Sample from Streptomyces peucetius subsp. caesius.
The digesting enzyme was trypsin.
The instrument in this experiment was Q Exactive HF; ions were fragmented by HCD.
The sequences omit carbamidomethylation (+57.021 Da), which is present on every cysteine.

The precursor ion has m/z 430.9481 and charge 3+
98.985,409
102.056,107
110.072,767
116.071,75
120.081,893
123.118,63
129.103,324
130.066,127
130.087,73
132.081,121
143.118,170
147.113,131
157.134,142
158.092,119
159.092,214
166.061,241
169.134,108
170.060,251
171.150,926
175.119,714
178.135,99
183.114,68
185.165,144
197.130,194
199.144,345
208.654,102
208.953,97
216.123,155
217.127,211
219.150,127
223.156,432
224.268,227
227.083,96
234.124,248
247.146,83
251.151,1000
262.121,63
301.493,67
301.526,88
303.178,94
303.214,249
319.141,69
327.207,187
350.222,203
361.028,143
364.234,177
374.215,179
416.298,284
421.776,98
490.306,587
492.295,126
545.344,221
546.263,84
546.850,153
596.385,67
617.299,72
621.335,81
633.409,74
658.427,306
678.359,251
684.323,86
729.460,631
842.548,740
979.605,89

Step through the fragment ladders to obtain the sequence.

The precursor, m/z 430.9481 with charge state 3+, has neutral mass 1289.822 Da.

For the y series, read from the C-terminus and start from water plus a proton (19.018):
y1 175.119: +156.101 = R
y2 303.214: +128.095 = K
y3 416.298: +113.084 = L/I
y4 545.344: +129.046 = E
y5 658.427: +113.083 = L/I
y6 729.460: +71.033 = A
y7 842.548: +113.088 = L/I
y8 979.605: +137.057 = H
Step from the last y ion to MH+: 311.22 = residues left unassigned

b series, N-terminal end first, starting from the mass of a proton (1.007):
b2 199.144: +198.137 = maybe V + V
b ion 633.409: +434.265 = residues left unassigned

The complement of y 979.605 lies 113.09 from b 199.144: L/I

From these steps alone: [198.137 Da]LHLALELKR. L is written for L/I.

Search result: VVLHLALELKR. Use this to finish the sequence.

- VV: calculated 198.137, observed 198.137
The whole peptide comes to 1289.818 Da, against 1289.822 measured.

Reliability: 99%
Peak assignments: imm(E) = 102.056, imm(H) = 110.072, y1-NH3+ = 158.092, a2+ = 171.150, y1+ = 175.119, b2+ = 199.144, y3++ = 208.654, int. LH-CO = 223.156, int. LH = 251.151, y2+ = 303.214, y8+++ = 327.207, int. VLH = 350.222, int. LHL = 364.234, y3+ = 416.298, y7++ = 421.776, y8++ = 490.306, y4+ = 545.344, y9++ = 546.850, y10++ = 596.385, b6+ = 633.409, y5+ = 658.427, y6+ = 729.460, y7+ = 842.548, y8+ = 979.605